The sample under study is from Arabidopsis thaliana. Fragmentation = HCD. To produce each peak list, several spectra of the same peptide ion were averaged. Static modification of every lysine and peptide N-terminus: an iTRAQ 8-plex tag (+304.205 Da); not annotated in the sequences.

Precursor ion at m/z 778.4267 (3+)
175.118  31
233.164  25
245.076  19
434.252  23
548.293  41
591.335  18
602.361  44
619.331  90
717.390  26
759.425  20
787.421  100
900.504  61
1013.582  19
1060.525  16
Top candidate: ENAPAIIFIDEVDAIATAR (near certain, 99%)
PTMs: only the fixed ones
Share of listed intensity explained: 95%
Bond coverage: 10 of 18
From protein: 26S proteasome regulatory subunit 6B homolog (RPT3, Q9SEI4)
Position in protein: 246-264
Taxon: Arabidopsis thaliana
Identified fragments: 175.118 (y(1)); 245.076 (int DE); 434.252 (b(1)); 548.293 (b(2)); 591.335 (a(3)); 602.361 (y(6)); 619.331 (b(3)); 717.390 (y(7)); 759.425 (a(5)); 787.421 (b(5)); 900.504 (b(6)); 1013.582 (b(7)); 1060.525 (y(10))